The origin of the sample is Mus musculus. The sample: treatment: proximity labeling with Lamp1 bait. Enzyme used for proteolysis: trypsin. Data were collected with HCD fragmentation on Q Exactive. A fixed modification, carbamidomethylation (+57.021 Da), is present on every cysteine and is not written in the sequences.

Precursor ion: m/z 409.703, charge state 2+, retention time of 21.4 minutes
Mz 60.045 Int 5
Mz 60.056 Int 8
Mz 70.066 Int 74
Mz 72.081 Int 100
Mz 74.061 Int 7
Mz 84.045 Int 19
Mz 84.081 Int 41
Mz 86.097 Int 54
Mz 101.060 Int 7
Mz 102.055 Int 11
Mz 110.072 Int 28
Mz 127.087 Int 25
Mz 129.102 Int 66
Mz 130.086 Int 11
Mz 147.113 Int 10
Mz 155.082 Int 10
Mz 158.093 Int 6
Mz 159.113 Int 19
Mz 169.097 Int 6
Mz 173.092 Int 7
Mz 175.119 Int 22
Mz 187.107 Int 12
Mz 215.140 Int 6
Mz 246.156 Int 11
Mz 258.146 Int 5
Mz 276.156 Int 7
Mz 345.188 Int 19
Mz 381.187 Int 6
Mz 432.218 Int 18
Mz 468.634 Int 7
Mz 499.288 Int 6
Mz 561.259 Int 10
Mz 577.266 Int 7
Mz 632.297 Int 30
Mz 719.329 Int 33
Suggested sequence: VSAEGEAR
ID confidence: confident, 99%
Formula: C32H55N11O14
Matched intensity: 43%
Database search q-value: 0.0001
Taxon: Mus musculus
Order not fixed by the main ion series: G5-E6
What each peak is: 175.119 (y(1)); 246.156 (y(2)); 432.218 (y(4)); 561.259 (y(5)); 632.297 (y(6)); 719.329 (y(7)); 187.107 (b(2)); 258.146 (b(3)); 158.093 (y(1)-17); 169.097 (b(2)-18); 159.113 (a(2)); 60.045 (immonium S); 72.081 (immonium V); 84.045 (immonium E-18); 102.055 (immonium E)